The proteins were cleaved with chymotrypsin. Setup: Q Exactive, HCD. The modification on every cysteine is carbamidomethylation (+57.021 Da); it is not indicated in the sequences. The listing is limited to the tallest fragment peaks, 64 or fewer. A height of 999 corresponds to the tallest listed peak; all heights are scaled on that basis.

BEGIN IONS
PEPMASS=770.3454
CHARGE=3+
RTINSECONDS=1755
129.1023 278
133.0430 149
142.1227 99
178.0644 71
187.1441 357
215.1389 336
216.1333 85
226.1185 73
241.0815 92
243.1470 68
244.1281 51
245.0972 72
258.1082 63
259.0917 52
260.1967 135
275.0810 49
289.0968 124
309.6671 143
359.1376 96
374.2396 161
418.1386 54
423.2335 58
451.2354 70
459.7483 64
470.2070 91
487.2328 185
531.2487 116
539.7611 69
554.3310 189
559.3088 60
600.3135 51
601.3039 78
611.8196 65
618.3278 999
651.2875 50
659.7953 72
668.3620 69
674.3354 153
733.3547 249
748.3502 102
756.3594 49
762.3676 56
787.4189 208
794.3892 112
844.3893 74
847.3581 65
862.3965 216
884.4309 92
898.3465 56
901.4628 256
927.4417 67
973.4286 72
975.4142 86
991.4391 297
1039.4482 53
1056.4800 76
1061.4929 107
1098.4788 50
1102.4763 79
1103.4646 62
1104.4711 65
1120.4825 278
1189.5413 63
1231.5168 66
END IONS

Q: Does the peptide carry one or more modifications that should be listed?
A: Yes. Modification list: oxidation on M16.

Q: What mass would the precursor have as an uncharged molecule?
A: Mass (neutral) 2308.014 Da, computed as (m/z − 1.00728) × 3.

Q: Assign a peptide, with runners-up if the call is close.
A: ITSKEDLNCQEEEDPM[+15.9949]NKL 98%

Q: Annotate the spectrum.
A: imm. C(cam) at 133.0430, a2 at 187.1441, b2 at 215.1389, internal SK at 216.1333, internal EE-H2O at 241.0815, internal NK at 243.1470, internal PM[+15.9949] at 245.0972, internal QE at 258.1082, internal EE at 259.0917, y2 at 260.1967, internal NC at 275.0810, internal CQ at 289.0968, y5++ at 309.6671, internal PM[+15.9949]N at 359.1376, y3 at 374.2396, internal CQE at 418.1386, b8++ at 451.2354, internal PM[+15.9949]NK at 487.2328, b9++ at 531.2487, y5-CH4SO at 554.3310, b5 at 559.3088, y5-NH3 at 601.3039, y5 at 618.3278, b11-NH3++ at 651.2875, b11++ at 659.7953, b6 at 674.3354, y6 at 733.3547, b7 at 787.4189, y7-H2O at 844.3893, y7 at 862.3965, b8-NH3 at 884.4309, b8 at 901.4628, y8-CH4SO at 927.4417, y8-H2O at 973.4286, y8 at 991.4391, y9-CH4SO at 1056.4800, b9 at 1061.4929, y18++ at 1098.4788, y9-H2O at 1102.4763, y9-NH3 at 1103.4646, y9-NH3 13C at 1104.4711, y9 at 1120.4825, b10 at 1189.5413, y10-NH3 at 1231.5168